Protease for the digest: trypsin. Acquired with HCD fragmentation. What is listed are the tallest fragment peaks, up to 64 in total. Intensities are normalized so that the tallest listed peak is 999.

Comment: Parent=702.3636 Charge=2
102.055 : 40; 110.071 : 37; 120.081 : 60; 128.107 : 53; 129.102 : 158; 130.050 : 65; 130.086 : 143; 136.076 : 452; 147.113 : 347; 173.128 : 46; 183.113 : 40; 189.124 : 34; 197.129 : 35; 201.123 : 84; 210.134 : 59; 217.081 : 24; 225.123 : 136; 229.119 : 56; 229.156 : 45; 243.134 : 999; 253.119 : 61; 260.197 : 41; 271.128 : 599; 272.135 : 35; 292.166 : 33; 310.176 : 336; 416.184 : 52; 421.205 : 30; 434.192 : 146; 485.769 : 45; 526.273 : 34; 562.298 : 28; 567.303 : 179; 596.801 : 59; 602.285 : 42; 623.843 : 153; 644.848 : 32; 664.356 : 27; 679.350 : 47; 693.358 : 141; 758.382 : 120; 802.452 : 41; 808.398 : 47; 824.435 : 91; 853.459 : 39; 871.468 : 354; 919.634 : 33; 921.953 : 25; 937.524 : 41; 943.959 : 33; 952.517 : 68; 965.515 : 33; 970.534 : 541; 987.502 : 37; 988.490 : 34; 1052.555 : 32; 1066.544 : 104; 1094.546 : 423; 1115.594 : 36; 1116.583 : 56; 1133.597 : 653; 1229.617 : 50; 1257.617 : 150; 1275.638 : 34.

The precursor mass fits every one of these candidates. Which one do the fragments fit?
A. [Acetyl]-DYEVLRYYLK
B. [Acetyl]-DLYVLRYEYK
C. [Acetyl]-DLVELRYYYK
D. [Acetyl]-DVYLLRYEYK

Choice B, [Acetyl]-DLYVLRYEYK. Matched b and y ions per candidate: 4 for A, 16 for B, 8 for C and 10 for D.

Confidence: confident
Fragment ions: 243.134 a2; 1133.597 y8; 271.128 b2; 970.534 y7; 136.076 imm. Y; 1094.546 b8; 871.468 y6; 147.113 y1; 310.176 y2; 567.303 y8++; 129.102 y1-H2O; 623.843 y9++; 1257.617 b9; 434.192 b3; 130.086 y1-NH3; 693.358 precursor-H2O++; 758.382 y5; 952.517 y7-H2O; 130.050 a1; 253.119 b2-H2O; 416.184 b3-H2O; 1229.617 a9; 485.769 y7++; 602.285 y4; 802.452 b6; 102.055 imm. E; 853.459 y6-H2O; 1115.594 y8-H2O; 292.166 y2-H2O; 965.515 b7; 421.205 y3-H2O; 562.298 int LRYE